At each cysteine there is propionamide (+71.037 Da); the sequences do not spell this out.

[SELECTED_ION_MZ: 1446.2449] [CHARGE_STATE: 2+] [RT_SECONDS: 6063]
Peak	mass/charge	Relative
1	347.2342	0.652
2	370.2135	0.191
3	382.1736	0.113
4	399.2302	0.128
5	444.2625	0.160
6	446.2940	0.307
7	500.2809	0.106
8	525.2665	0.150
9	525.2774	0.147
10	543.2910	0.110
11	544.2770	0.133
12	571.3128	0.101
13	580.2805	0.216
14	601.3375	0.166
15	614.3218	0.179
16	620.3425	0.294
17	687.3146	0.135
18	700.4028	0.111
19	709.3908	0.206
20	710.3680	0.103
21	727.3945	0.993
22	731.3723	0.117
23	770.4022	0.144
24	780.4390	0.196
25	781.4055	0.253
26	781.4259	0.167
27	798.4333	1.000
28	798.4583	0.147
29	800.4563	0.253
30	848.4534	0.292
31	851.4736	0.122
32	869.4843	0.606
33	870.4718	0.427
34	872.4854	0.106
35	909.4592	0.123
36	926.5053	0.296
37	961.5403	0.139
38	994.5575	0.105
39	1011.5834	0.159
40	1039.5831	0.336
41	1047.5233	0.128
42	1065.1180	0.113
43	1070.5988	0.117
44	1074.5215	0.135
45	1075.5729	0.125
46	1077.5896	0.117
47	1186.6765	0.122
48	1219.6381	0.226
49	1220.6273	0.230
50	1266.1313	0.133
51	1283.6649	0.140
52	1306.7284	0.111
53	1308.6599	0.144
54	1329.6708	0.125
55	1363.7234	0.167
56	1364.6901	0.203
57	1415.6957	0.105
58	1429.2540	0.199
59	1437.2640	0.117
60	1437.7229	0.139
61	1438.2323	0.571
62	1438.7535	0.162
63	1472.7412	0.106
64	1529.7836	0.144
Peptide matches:
- NLVSEAIAAGIFNDLGSGSNIDLCVISK (prob. 99%)
Molecular formula: C125H207N33O43S | Calculated monoisotopic mass: 2890.4746 Da | Error: +0.2 ppm | Share of listed intensity explained: 55% | Bond coverage: 14 of 27 | Protein match: Proteasome subunit beta type-7 (PSMB7, Q99436) | Measured neutral mass: 2890.475 Da
Matched peaks: {"b8": 798.4333, "b7": 727.3945, "y3": 347.2342, "b9": 869.4843, "b11": 1039.5831, "y4": 446.2940, "b10": 926.5053, "y5": 620.3425, "y7": 848.4534, "b8-NH3": 781.4055, "y11": 1219.6381, "b7-H2O": 709.3908, "b8-H2O": 780.4390, "b6": 614.3218, "a11": 1011.5834, "b5-H2O": 525.2665, "b13-NH3": 1283.6649, "y8": 961.5403, "p-NH3²⁺": 1437.7229, "y21-NH3²⁺": 1074.5215, "y20²⁺": 1047.5233, "y9": 1075.5729, "b10-NH3": 909.4592, "b9-H2O": 851.4736, "p-H2O²⁺": 1437.2640, "b14": 1415.6957, "b7-NH3": 710.3680}

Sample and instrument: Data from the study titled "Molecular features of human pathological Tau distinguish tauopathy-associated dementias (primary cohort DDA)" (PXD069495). The sample comes from Homo sapiens. Sample conditions: material: cerebral cortex; clinical group: Alzheimer disease; extract: sarkosyl-insoluble fraction. The proteins were cleaved with trypsin. The measurements were made on timsTOF Pro.